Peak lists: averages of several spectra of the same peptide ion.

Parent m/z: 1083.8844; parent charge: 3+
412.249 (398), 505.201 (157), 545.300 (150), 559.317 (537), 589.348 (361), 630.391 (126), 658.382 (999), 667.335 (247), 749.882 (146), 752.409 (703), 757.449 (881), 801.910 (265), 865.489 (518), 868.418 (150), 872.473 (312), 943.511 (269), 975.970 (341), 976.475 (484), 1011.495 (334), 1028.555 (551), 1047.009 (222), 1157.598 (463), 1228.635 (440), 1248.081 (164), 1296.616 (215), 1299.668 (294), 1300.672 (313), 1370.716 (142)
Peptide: AAAVVFVVDAQDFLSSMQAAAEYLYDILTK
Conf.: very high, 99%
Formula: C149H229N33O46S
Calculated monoisotopic mass: 3248.6315 Da
Intensity explained: 75%
Cleavages seen: 15 of 29
Stretches of unproven order: A1-V5, Q11-M17, D26-K30
Interpreted peaks:
* 412.249 = b5
* 559.317 = b6
* 589.348 = y5
* 630.391 = a7
* 658.382 = b7
* 749.882 = y13++
* 752.409 = y6
* 757.449 = b8
* 865.489 = y7
* 872.473 = b9
* 943.511 = b10
* 1028.555 = y8
* 1157.598 = y9
* 1228.635 = y10
* 1296.616 = y23++
* 1299.668 = y11
* 1300.672 = y11 iso1
* 1370.716 = y12

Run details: Sample organism: Zea mays. The technique used to fragment the peptides was CID.